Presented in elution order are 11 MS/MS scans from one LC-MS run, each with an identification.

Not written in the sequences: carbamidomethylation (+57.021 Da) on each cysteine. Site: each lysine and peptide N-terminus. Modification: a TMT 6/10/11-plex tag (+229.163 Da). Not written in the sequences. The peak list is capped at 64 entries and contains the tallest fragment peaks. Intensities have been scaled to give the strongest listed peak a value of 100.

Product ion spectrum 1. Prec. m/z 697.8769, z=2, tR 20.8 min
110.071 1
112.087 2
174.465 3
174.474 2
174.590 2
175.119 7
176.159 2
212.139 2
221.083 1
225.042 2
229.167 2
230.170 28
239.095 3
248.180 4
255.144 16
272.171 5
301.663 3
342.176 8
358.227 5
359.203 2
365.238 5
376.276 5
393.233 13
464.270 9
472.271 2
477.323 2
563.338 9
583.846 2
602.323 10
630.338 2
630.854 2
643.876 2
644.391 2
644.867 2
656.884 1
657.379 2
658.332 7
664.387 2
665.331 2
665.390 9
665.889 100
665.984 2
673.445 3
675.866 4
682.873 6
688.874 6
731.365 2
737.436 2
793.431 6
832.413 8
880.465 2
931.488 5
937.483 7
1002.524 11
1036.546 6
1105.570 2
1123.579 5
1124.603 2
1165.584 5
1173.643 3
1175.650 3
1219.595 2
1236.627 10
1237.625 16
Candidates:
1. YAVTESGVSPR (99%)
Error: -0.9 ppm
Marked peaks: 230.170: intact tag | 255.144: y2-NH3 | 393.233: b1 | 1002.524: y10 | 602.323: y6 | 563.338: b3 | 464.270: b2 | 342.176: y3-NH3 | 832.413: y8 | 175.119: y1 | 937.483: b7 | 1036.546: b8 | 793.431: b5 | 688.874: precursor-H2O++ | 1123.579: b9 | 272.171: y2 | 365.238: a1 | 931.488: y9 | 301.663: y6++ | 359.203: y3 | 731.365: y7 | 664.387: b4 | 880.465: b6 | 112.087: imm(R-NH3) | 1105.570: b9-H2O

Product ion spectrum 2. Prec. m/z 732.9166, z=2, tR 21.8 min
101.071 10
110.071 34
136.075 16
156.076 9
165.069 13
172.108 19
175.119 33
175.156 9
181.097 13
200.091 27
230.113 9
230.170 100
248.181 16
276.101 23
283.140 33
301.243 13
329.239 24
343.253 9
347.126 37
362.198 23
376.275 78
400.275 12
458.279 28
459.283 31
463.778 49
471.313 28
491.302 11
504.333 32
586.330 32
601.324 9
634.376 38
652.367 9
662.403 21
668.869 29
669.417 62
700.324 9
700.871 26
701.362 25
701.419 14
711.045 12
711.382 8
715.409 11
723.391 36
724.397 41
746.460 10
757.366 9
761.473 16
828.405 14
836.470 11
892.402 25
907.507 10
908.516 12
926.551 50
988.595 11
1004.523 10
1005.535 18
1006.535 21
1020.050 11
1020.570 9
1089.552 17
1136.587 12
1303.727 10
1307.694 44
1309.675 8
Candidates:
1. VQNQFQDK (90%)
Error: +3.3 ppm
Marked peaks: 230.170: intact tag | 376.275: y1 | 724.397: precursor-NH3++ | 329.239: b1 | 1089.552: b7 | 301.243: a1 | 1136.587: y7 | 491.302: y2 | 101.071: imm(Q)

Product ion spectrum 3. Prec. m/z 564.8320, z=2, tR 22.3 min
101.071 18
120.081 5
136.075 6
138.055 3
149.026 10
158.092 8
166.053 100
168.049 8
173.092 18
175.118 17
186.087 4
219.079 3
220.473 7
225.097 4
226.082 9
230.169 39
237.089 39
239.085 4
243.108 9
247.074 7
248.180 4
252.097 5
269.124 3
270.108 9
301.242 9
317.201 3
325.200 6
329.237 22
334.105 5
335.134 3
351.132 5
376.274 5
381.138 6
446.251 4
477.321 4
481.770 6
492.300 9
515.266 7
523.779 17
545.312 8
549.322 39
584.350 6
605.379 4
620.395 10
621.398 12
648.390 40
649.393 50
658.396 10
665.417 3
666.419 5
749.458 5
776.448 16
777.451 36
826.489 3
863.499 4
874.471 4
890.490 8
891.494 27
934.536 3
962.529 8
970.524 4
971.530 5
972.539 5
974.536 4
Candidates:
1. SVELPAQR (90%)
Error: -0.6 ppm
Protein match: Electron transfer flavoprotein subunit beta (DQK91_00990, A0A6P1ZL71)
Protein positions: 236-243
Marked peaks: 230.169: intact tag | 101.071: imm(Q) | 175.118: y1 | 658.396: b4 | 158.092: y1-NH3 | 545.312: b3 | 584.350: y5 | 317.201: b1 | 826.489: b6

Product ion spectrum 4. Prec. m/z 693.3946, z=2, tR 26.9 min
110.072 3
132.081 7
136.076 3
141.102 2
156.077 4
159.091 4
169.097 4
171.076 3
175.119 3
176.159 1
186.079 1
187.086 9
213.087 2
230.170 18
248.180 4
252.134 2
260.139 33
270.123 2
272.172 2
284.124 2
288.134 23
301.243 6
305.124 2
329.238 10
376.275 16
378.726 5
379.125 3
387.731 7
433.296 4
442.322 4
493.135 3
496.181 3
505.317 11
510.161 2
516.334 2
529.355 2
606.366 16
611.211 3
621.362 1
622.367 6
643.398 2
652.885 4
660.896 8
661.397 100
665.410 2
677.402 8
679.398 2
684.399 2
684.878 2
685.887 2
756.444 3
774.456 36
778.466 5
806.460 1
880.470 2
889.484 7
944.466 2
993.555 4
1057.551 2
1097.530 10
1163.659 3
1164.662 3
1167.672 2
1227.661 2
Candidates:
1. VLSNYM(+15.99)GK (90%)
Error: -3.2 ppm
Marked peaks: 661.397: precursor-CH4SO++ | 230.170: intact tag | 376.275: y1 | 329.238: b1 | 301.243: a1 | 778.466: a5 | 442.322: b2 | 433.296: y2 | 993.555: y7-CH4SO | 136.076: imm(Y) | 880.470: y6-CH4SO | 643.398: b4 | 529.355: b3 | 516.334: y3-CH4SO | 679.398: y4-CH4SO | 1057.551: y7 | 684.878: precursor-NH3++ | 944.466: y6 | 806.460: b5

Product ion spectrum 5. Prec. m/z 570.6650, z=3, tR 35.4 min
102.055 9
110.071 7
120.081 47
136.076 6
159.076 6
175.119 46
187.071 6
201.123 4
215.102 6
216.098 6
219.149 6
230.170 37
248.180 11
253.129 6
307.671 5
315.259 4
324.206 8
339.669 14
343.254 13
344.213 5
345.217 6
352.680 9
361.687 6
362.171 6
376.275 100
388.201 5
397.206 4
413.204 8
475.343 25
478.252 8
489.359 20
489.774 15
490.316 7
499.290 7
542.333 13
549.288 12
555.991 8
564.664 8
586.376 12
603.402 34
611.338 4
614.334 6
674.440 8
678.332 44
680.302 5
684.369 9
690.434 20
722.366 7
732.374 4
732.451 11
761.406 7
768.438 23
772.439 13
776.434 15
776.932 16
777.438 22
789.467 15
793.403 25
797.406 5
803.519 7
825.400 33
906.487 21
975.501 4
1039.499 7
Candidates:
1. LFLETTEKDR (98%)
Error: -2.0 ppm
Protein match: DUF2207 domain-containing protein (DQK91_17735, A0A6P1ZFX4)
Protein positions: 532-541
Marked peaks: 120.081: imm(F) | 175.119: y1 | 230.170: intact tag | 603.402: b3 | 768.438: b9++ | 489.774: y6++ | 776.434: y4 | 343.254: b1 | 732.451: b4 | 102.055: imm(E) | 684.369: y9++ | 564.664: precursor-H2O+++ | 324.206: y3++ | 490.316: b2 | 315.259: a1
Likely co-fragmented peptide: TM(+15.99)AEFVDANLK (3+, m/z 571.65): 376.275: y1 | 478.252: b2 | 489.359: y2 | 549.288: b3 | 674.440: y4 | 678.332: b4 | 789.467: y5 | 825.400: b5 | 1039.499: b7

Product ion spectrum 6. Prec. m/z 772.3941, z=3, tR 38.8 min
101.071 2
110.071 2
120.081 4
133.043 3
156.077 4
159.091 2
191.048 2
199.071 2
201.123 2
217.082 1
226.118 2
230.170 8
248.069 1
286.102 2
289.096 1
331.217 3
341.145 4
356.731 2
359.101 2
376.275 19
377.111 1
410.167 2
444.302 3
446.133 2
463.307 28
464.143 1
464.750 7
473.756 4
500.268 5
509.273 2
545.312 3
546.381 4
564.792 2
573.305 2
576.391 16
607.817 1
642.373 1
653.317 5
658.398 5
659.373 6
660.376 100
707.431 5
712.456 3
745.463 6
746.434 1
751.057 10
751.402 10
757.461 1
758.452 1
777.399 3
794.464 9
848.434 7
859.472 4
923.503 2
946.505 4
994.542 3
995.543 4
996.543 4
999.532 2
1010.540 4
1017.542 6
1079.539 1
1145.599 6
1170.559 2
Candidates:
1. LSDLSNSAQCSESMLSK (99%)
Error: +2.3 ppm
Marked peaks: 463.307: y2 | 376.275: y1 | 576.391: y3 | 794.464: y5 | 230.170: intact tag | 1017.542: b8 | 1145.599: b9 | 707.431: y4 | 658.398: b4 | 946.505: b7 | 1010.540: y7 | 859.472: b6 | 133.043: imm(C(cam)) | 545.312: b3 | 923.503: y6 | 999.532: b8-H2O | 359.101: internal CSE-H2O | 1170.559: y8 | 101.071: imm(Q) | 377.111: internal CSE | 464.143: internal CSES

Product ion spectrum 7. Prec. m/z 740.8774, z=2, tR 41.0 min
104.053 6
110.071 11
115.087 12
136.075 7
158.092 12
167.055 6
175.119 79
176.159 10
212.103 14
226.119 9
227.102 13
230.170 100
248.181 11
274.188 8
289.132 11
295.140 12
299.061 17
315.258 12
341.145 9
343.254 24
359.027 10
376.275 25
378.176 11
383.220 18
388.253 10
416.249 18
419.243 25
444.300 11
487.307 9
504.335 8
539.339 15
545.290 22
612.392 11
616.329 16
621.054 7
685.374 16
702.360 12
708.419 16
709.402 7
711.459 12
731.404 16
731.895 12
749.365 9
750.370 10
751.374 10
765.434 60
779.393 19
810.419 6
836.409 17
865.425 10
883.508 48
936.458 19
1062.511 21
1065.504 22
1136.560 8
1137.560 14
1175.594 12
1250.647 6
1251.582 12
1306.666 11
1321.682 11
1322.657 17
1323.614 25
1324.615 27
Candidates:
1. WEAYGPELMR (99%)
Error: +1.3 ppm
Protein match: Proline--tRNA ligase (proS, A0A6P1ZGF5)
Protein positions: 86-95
Marked peaks: 230.170: intact tag | 175.119: y1 | 419.243: y3 | 1065.504: y9 | 545.290: b2 | 1062.511: b7 | 779.393: b4 | 936.458: y8 | 416.249: b1 | 836.409: b5 | 616.329: b3 | 702.360: y6 | 158.092: y1-NH3 | 1175.594: b8 | 289.132: y2-NH3 | 388.253: a1 | 865.425: y7 | 136.075: imm(Y) | 104.053: imm(M)

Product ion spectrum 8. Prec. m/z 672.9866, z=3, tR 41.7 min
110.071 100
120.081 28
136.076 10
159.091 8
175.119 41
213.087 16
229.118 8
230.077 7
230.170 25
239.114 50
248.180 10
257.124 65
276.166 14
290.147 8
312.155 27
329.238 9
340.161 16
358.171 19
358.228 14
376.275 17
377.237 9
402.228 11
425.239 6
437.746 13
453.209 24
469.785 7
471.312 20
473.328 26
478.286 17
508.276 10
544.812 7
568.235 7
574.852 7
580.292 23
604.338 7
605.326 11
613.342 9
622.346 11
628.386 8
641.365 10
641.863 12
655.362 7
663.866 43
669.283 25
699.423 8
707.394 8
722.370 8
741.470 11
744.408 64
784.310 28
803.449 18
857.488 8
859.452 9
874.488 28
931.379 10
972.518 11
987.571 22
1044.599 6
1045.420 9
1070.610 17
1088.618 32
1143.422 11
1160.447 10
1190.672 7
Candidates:
1. GAISDALDNFDTDYDR (99%)
Error: +5.2 ppm
Marked peaks: 744.408: b6 | 175.119: y1 | 784.310: y6 | 120.081: imm(F) | 230.170: intact tag | 669.283: y5 | 453.209: y3 | 471.312: b3 | 358.228: b2 | 1143.422: y9-NH3 | 972.518: b8 | 931.379: y7 | 1160.447: y9 | 136.076: imm(Y) | 1045.420: y8 | 857.488: b7 | 290.147: y2 | 568.235: y4 | 655.362: b5-H2O
Likely co-fragmented peptide: FTPVEALTHT (2+, m/z 672.87): 257.124: y2 | 358.171: y3 | 478.286: b2 | 803.449: b5 | 874.488: b6 | 987.571: b7 | 1088.618: b8

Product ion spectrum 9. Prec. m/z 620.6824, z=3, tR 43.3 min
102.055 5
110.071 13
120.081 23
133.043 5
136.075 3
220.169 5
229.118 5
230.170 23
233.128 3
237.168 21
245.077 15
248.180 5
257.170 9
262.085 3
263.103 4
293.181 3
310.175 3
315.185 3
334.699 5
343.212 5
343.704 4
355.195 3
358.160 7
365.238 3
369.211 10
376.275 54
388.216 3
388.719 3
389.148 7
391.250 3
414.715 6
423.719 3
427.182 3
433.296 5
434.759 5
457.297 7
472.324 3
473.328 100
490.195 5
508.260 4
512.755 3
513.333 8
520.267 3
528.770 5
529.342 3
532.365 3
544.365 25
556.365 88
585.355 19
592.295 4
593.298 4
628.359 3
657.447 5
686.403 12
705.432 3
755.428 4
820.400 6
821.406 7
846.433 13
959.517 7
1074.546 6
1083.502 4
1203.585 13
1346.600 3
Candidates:
1. NLQTCLDELAPK (99%)
Error: +1.4 ppm
Protein match: ABC transporter substrate-binding protein (DQK91_00805, A0A6P1ZPN6)
Protein positions: 260-271
Marked peaks: 473.328: y2 | 376.275: y1 | 544.365: y3 | 230.170: intact tag | 237.168: y2++ | 585.355: b3 | 245.077: internal DE | 1203.585: b8 | 846.433: b5 | 686.403: b4 | 959.517: b6 | 389.148: internal CLD | 358.160: internal LDE | 457.297: b2 | 1074.546: b7 | 133.043: imm(C(cam)) | 229.118: internal LD | 657.447: y4 | 102.055: imm(E) | 490.195: internal TCLD | 262.085: internal TC

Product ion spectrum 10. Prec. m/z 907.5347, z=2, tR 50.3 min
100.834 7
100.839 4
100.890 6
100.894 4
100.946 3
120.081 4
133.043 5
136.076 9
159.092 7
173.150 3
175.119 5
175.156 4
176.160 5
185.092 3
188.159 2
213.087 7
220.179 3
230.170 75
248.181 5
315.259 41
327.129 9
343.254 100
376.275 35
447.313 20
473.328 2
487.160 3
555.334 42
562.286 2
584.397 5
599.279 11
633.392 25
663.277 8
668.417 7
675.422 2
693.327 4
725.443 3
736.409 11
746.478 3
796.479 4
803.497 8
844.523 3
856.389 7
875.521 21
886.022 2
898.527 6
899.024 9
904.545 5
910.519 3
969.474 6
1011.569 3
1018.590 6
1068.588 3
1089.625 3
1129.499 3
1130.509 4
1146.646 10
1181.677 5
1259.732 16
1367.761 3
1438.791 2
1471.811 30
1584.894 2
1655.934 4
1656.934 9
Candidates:
1. LPDLGANTGIWAK (99%)
Error: +2.5 ppm
Marked peaks: 343.254: b1 | 230.170: intact tag | 555.334: b3 | 315.259: a1 | 376.275: y1 | 1471.811: y12 | 633.392: y3 | 447.313: y2 | 1259.732: y10 | 736.409: y12++ | 1146.646: y9 | 899.024: precursor-NH3++ | 803.497: y5 | 668.417: b4 | 213.087: internal PD | 159.092: imm(W) | 1018.590: y7 | 898.527: precursor-H2O++ | 1181.677: b10 | 904.545: y6 | 796.479: b6 | 725.443: b5 | 746.478: y4 | 185.092: internal PD-CO | 1068.588: b9 | 1089.625: y8 | 910.519: b7 | 1367.761: b11 | 1011.569: b8 | 1438.791: b12

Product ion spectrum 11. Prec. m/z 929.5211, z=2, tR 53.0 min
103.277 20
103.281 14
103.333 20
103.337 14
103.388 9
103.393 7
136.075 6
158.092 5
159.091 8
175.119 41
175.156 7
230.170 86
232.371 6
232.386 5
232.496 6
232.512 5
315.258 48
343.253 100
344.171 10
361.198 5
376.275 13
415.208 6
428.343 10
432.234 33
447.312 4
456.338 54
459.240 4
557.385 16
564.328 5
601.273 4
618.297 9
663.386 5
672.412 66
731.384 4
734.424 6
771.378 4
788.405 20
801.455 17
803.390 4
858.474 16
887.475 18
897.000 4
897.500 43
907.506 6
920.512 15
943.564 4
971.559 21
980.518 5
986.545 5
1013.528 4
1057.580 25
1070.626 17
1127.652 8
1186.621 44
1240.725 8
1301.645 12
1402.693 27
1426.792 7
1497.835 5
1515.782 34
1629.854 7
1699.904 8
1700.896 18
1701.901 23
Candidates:
1. IITDEGIVGLGEAWR (99%)
Error: +4.2 ppm
Marked peaks: 343.253: b1 | 230.170: intact tag | 672.412: b4 | 456.338: b2 | 315.258: a1 | 1186.621: y11 | 175.119: y1 | 1515.782: y14 | 432.234: y3 | 1402.693: y13 | 1057.580: y10 | 971.559: b7 | 788.405: y7 | 887.475: y8 | 1070.626: b8 | 801.455: b5 | 858.474: b6 | 557.385: b3 | 920.512: precursor-H2O++ | 1301.645: y12 | 428.343: a2 | 344.171: y2-NH3 | 618.297: y5 | 159.091: imm(W) | 1240.725: b10 | 1127.652: b9 | 1426.792: b12 | 415.208: y3-NH3 | 158.092: y1-NH3 | 361.198: y2 | 1497.835: b13 | 943.564: a7 | 731.384: y6 | 601.273: y5-NH3 | 771.378: y7-NH3

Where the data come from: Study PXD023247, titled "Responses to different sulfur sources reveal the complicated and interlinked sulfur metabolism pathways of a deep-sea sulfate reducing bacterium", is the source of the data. Source species: Oceanidesulfovibrio marinus. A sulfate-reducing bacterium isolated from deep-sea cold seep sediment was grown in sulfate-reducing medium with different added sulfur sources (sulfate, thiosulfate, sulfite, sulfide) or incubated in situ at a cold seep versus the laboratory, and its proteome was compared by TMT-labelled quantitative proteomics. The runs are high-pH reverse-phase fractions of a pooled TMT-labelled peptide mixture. Sample conditions: run type: fraction series; strain: CS1; material: cells. Digestion enzyme: trypsin. The peptide ions were fragmented by HCD; the mass spectrometer was Q Exactive Plus.